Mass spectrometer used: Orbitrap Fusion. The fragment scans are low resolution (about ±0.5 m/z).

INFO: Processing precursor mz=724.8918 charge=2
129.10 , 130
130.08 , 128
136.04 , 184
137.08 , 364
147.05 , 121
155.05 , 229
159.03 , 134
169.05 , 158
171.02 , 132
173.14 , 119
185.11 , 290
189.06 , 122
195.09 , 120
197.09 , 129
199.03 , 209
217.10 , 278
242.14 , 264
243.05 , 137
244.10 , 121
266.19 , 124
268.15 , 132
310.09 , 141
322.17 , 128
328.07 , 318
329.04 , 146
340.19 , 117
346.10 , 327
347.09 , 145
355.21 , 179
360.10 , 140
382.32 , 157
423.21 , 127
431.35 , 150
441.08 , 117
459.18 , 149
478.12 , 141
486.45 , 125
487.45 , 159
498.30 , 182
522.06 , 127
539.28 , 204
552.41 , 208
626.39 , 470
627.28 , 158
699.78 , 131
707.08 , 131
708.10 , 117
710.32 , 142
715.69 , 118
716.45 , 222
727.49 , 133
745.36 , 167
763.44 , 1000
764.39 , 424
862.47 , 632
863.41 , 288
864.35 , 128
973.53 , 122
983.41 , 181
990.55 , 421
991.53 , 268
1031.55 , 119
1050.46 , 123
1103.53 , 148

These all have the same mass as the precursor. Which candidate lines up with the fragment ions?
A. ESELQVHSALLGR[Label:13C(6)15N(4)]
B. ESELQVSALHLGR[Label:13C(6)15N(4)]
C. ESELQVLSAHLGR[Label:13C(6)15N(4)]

Select A (ESELQVHSALLGR[Label:13C(6)15N(4)]). Matching b and y ions: 15 for A, 13 for B and 13 for C.

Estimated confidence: 0.99
Identified fragments: {"y1+": 185.11, "a2+": 189.06, "b2-H2O+": 199.03, "b2+": 217.10, "y2+": 242.14, "b3-H2O+": 328.07, "b3+": 346.10, "y3+": 355.21, "y7++": 382.32, "b4+": 459.18, "y5+": 539.28, "y10++": 552.41, "y6+": 626.39, "y6+ 13C": 627.28, "y7+": 763.44, "y7+ 13C": 764.39, "y8+": 862.47, "y8+ 13C": 863.41, "y9-NH3+": 973.53, "y9+": 990.55, "y9+ 13C": 991.53, "y10+": 1103.53}